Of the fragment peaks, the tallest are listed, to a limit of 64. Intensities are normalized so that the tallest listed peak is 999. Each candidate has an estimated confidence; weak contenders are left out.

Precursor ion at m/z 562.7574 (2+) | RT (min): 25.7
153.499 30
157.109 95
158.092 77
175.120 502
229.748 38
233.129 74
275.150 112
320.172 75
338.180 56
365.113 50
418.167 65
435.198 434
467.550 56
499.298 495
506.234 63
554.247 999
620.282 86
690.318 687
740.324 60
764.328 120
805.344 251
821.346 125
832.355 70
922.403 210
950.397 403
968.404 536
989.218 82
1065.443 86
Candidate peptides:
#1 RYDANSGGER, almost certain, 99%
Modified residues: none; Calculated mass: 1123.5006 Da; Explained intensity: 80%
Annotated peaks:
* 157.109 = y1-H2O+
* 158.092 = y1-NH3+
* 175.120 = y1+
* 320.172 = b2+
* 418.167 = b3-NH3+
* 435.198 = b3+
* 506.234 = b4+
* 554.247 = p-NH3++
* 620.282 = b5+
* 690.318 = y7+
* 764.328 = b7+
* 805.344 = y8+
* 821.346 = b8+
* 922.403 = a9+
* 950.397 = b9+
* 968.404 = y9+

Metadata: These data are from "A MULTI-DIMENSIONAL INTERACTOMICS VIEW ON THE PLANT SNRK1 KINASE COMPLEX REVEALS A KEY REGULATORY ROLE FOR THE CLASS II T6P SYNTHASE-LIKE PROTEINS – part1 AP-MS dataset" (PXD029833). Sample from Arabidopsis thaliana. The proteins had been digested by trypsin.